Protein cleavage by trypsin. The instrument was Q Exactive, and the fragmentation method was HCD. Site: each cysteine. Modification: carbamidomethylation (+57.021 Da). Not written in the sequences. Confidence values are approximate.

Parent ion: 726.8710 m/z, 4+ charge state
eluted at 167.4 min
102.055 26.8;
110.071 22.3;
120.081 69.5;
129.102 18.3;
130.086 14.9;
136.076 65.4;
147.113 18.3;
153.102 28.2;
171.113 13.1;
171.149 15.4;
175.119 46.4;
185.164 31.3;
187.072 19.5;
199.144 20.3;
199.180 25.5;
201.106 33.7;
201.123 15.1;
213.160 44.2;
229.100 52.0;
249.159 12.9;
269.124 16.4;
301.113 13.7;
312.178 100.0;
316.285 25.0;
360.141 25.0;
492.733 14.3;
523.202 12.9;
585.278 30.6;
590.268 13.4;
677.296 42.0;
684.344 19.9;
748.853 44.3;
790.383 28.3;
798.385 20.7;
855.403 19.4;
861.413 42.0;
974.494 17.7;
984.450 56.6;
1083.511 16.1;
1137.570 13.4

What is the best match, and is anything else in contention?
ERPMAVNGEVVILPMMYLALSYDHR
Chance of being right: 0.99

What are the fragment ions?
a_1 at 102.055; Imm-H at 110.071; Imm-Y at 136.076; internal-AV at 171.113; internal-VV-CO at 171.149; y_1 at 175.119; internal-VI-CO at 185.164; internal-GE at 187.072; internal-VV at 199.144; internal-PM-CO at 201.106; internal-LS at 201.123; internal-VI at 213.160; internal-PM at 229.100; b_2-NH3 at 269.124; internal-NGE at 301.113; y_2 at 312.178; internal-PMM at 360.141; b_9++ at 492.733; internal-PMMY at 523.202; b_5 at 585.278; y_4 at 590.268; y_5 at 677.296; b_6 at 684.344; y_12++ at 748.853; y_6 at 790.383; b_7 at 798.385; b_8 at 855.403; y_7 at 861.413; y_8 at 974.494; b_9 at 984.450; b_10 at 1083.511; y_9 at 1137.570

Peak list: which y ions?
y1, y2, y4, y5, y6, y7, y8, y9 and y12.

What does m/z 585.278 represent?
The ion b_5 accounts for m/z 585.278: the first 5 residues (ERPMA), charge 1+.